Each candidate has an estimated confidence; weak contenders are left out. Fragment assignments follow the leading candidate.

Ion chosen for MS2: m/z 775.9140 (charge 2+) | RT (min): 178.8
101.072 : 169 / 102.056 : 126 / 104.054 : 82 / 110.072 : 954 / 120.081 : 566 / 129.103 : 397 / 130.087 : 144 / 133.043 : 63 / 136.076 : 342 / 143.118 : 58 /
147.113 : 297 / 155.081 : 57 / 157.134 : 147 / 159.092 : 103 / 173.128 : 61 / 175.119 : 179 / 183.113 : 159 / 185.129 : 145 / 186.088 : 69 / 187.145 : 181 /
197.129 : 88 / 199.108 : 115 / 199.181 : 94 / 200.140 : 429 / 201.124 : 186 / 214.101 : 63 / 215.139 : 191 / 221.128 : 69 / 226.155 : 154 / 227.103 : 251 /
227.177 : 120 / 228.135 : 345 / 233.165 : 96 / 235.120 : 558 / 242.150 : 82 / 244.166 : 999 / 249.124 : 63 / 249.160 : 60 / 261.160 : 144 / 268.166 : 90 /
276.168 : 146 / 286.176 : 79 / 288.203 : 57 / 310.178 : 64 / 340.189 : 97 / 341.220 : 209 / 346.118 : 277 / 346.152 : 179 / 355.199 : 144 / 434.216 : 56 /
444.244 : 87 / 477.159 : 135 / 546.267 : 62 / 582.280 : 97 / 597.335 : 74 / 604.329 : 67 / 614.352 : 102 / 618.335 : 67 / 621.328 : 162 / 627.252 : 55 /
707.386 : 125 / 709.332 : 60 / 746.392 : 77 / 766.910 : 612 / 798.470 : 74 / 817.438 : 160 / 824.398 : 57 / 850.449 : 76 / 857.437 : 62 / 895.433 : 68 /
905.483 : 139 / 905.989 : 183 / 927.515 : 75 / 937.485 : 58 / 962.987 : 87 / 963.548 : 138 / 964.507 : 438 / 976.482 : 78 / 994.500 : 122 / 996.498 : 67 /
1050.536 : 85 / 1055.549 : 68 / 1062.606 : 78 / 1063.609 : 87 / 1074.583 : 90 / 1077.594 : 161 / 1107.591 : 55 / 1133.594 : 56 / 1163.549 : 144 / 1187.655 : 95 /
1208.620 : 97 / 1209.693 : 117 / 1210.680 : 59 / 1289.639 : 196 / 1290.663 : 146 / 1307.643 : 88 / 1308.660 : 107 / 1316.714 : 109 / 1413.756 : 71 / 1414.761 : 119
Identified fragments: 147.113 -> y1 +K, 244.166 -> y2 +P, 444.244 -> y4 +AQ(deam), 614.352 -> y6 +GI, 798.470 -> y8 +AL, 927.515 -> y9 +E, 1074.583 -> y10 +F, 1316.714 -> y12 +EL, 1413.756 -> y13 +P, 707.386 -> y13^2+, 235.120 -> b2 +HP, 824.398 -> b7, 937.485 -> b8 +L, 994.500 -> b9 +G, 1107.591 -> b10 +I, 129.103 -> y1-H2O, 130.087 -> y1-NH3, 226.155 -> y2-H2O, 355.199 -> y3-H2O, 346.152 -> b3-H2O, 976.482 -> b9-H2O, 766.910 -> precursor-H2O^2+, 242.150 -> int. ALG, 340.189 -> int. PEL, 102.056 -> immonium E, 110.072 -> immonium H, 120.081 -> immonium F, 1414.761 -> y13 isotope
Best candidate: HPELFEALGIAQ(deam)PK (prob. 0.99)
Calculated mass: 1549.8140 Da; Precursor mass error: -0.4 ppm; Cleavages seen: 11 of 13; Taxon: Homo sapiens; Residues the ladder does not order: E3-L4, A11-Q12

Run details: The sample comes from Homo sapiens. Sample conditions: material: cells; extract: HLA class I bound peptides (immunoprecipitation); fraction: SCX fraction 3. Frag. method: HCD.